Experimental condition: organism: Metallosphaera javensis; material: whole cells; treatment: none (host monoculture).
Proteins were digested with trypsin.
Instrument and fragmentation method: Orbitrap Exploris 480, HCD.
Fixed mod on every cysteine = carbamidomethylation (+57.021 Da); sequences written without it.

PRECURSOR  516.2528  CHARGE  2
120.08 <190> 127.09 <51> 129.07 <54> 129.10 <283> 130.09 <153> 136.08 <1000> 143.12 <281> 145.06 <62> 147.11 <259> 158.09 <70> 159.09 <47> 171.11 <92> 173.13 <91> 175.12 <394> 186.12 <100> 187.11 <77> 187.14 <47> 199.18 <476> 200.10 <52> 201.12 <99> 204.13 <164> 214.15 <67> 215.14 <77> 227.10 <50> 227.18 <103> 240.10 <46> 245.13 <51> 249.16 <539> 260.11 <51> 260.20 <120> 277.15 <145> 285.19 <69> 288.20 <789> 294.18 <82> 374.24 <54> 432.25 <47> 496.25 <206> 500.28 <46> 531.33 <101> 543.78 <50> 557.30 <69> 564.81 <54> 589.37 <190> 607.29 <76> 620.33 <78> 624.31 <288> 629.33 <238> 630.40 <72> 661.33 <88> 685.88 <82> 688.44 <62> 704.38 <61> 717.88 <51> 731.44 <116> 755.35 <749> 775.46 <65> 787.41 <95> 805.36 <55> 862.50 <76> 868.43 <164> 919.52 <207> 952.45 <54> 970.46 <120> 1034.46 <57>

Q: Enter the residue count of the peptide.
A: 8 residues in total.

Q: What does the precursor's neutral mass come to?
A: 1030.491 Da, found by subtracting 1.00728 from the m/z and multiplying the difference by 2.

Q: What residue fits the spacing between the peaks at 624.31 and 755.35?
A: A gap of 131.04 fits methionine (M), residue mass 131.04.

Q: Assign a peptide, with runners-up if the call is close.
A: YLMQSFSR, firm

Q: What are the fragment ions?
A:
  175.12 y1
  496.25 y4
  624.31 y5
  755.35 y6
  868.43 y7
  277.15 b2
  158.09 y1-NH3
  245.13 y2-NH3
  607.29 y5-NH3
  249.16 a2
  120.08 imm. F
  136.08 imm. Y